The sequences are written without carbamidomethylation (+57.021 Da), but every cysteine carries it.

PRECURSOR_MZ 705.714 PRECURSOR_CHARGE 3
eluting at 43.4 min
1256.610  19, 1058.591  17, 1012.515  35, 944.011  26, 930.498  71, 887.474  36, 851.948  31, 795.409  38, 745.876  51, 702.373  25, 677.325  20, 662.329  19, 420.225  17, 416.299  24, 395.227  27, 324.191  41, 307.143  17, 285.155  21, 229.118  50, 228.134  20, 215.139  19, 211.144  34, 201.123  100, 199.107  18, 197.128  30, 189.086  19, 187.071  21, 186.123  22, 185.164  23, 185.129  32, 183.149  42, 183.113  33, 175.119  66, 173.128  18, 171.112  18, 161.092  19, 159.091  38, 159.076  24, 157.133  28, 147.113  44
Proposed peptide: EVLALVSDETKGNIDDKIR (very strong)
Molecular formula: C90H155N25O33
Calculated mass: 2114.1219 Da
Share of listed intensity explained: 56%
Protein's organism: Phaeodactylum tricornutum
Order taken from the database: E1-V2, S7-T10, G12-D16, K17-I18
Fragment matches: 175.119 is y1, 416.299 is y3, 930.498 is y8, 1058.591 is y9, 745.876 is y13^2, 795.409 is y14^2, 851.948 is y15^2, 887.474 is y16^2, 944.011 is y17^2, 229.118 is b2, 324.191 is b3-H2O, 395.227 is b4-H2O, 201.123 is a2, 157.133 is int LA-CO, 185.129 is int LA, 186.123 is int KG, 228.134 is int NI, 285.155 is int GNI

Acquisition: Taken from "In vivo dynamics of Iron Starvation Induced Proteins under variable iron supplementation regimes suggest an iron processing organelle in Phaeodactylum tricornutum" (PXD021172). The biological source of the sample is Phaeodactylum tricornutum. Conditions of this sample: material: cells. Protein digestion was performed with trypsin. Run on Q Exactive Plus.